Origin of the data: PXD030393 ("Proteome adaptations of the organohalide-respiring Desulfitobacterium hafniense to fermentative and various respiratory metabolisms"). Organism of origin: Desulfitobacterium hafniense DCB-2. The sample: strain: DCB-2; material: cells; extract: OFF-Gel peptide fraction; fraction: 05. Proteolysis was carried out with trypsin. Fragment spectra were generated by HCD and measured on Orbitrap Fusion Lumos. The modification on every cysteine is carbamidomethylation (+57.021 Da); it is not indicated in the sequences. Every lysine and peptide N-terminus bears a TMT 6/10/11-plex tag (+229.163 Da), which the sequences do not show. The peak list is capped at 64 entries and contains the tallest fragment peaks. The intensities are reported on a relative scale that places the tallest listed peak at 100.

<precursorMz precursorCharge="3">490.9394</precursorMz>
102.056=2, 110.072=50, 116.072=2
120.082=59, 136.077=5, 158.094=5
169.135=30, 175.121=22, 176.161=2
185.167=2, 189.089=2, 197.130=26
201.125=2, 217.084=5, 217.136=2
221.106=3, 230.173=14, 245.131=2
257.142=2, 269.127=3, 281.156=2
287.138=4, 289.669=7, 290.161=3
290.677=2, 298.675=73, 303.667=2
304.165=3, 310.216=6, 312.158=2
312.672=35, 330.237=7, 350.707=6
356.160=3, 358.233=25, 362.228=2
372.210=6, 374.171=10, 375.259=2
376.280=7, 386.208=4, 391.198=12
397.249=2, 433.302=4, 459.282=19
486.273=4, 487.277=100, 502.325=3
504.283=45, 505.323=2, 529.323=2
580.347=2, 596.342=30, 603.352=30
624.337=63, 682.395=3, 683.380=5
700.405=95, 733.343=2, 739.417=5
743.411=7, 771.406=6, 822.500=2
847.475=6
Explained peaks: 487.28 -> b2, 700.41 -> y6, 624.34 -> b3, 120.08 -> immonium F, 110.07 -> immonium H, 504.28 -> y4, 312.67 -> b3^2, 603.35 -> y5, 169.14 -> internal PV-CO, 596.34 -> a3, 197.13 -> internal PV, 358.23 -> b1, 175.12 -> y1, 459.28 -> a2, 230.17 -> tag ion, 391.20 -> y3, 374.17 -> y3-NH3, 743.41 -> a4, 330.24 -> a1, 771.41 -> b4, 350.71 -> y6^2, 847.48 -> y7, 310.22 -> internal PVI, 683.38 -> y6-NH3, 217.08 -> internal SE, 158.09 -> y1-NH3, 386.21 -> b4^2, 287.14 -> y2-NH3, 486.27 -> y4-H2O, 682.40 -> y6-H2O, 304.17 -> y2, 397.25 -> internal PVIS, 102.06 -> immonium E, 189.09 -> internal SE-CO, 245.13 -> internal FP, 201.13 -> internal IS, 303.67 -> b3-H2O^2, 217.14 -> internal FP-CO
Ranking:
* QEHFPVISER [99%]
Modified residues: only the fixed ones | Calculated mass: 1469.7830 Da | Explained intensity: 84% | Bond coverage: 9 of 9 | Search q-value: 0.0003 | Species: Desulfitobacterium hafniense | Precursor neutral mass: 1469.796 Da